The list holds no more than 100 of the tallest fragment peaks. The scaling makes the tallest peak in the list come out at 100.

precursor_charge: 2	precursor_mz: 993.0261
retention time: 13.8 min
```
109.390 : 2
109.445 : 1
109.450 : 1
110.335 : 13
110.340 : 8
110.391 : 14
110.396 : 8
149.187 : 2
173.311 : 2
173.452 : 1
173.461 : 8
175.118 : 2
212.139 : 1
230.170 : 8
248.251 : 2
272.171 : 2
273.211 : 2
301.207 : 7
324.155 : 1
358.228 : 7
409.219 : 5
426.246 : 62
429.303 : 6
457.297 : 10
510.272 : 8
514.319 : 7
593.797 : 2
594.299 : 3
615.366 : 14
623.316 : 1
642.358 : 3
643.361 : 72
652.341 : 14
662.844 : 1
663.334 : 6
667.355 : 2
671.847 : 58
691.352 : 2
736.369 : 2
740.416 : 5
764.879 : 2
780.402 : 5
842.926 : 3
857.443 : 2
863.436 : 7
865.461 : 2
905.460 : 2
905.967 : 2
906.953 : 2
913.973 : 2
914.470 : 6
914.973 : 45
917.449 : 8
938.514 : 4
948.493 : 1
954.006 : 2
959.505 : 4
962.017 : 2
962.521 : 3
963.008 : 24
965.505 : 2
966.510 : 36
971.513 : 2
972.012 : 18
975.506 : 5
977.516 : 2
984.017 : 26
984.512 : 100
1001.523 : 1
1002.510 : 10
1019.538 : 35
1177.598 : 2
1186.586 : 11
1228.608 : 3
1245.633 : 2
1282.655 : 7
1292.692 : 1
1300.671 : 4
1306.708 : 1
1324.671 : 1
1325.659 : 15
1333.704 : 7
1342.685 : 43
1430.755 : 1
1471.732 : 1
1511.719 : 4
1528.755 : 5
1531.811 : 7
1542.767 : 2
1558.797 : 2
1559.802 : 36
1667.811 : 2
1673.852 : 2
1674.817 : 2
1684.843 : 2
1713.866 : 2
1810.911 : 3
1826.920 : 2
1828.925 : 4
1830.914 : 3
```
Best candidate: (tmt)-AGVGEPPEPGGRPEPGPR - 0.99
Formula: C83[13C]4H138N25[15N]O27
Monoisotopic mass: 1984.0329 Da
Backbone bonds with an ion: 14 of 17
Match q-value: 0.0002
Protein match: Proteasome activator complex subunit 4 (PSME4, Q14997)
Protein positions: 7-24
Annotation: y1 175.118 | whole tag 230.170 | y2 272.171 | a1 273.211 | b1 301.207 | internal-EPP 324.155 | b2 358.228 | y4-NH3 409.219 | y4 426.246 | a3 429.303 | b3 457.297 | y10++ 510.272 | b4 514.319 | internal-PEPGGR 594.299 | a5 615.366 | y12++ 623.316 | b5 643.361 | y6 652.341 | y13-H2O++ 662.844 | y13-NH3++ 663.334 | b12++ 667.355 | y13++ 671.847 | y14++ 736.369 | b6 740.416 | y15++ 764.879 | b14++ 780.402 | y17++ 842.926 | b16++ 857.443 | y8 865.461 | y9-NH3 905.460 | b17++ 905.967 | a8 938.514 | b8-H2O 948.493 | b8 966.510 | precursor-H2O++ 984.017 | precursor-NH3++ 984.512 | y10-H2O 1001.523 | y10-NH3 1002.510 | y10 1019.538 | b11 1177.598 | y12-NH3 1228.608 | y12 1245.633 | y13-H2O 1324.671 | y13-NH3 1325.659 | b12 1333.704 | y13 1342.685 | b13 1430.755 | y14 1471.732 | y15-NH3 1511.719 | y15 1528.755 | a14 1531.811 | b14-NH3 1542.767 | b14 1559.802 | y17-NH3 1667.811 | y17 1684.843 | b16 1713.866 | b17 1810.911

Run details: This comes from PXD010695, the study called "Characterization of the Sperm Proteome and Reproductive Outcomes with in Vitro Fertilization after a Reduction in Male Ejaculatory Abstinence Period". Sampled organism(s): Homo sapiens. Conditions of this sample: material: sperm from semen; clinical group: normal. The proteins underwent trypsin digestion. Spectra from Orbitrap Fusion, fragmentation method HCD.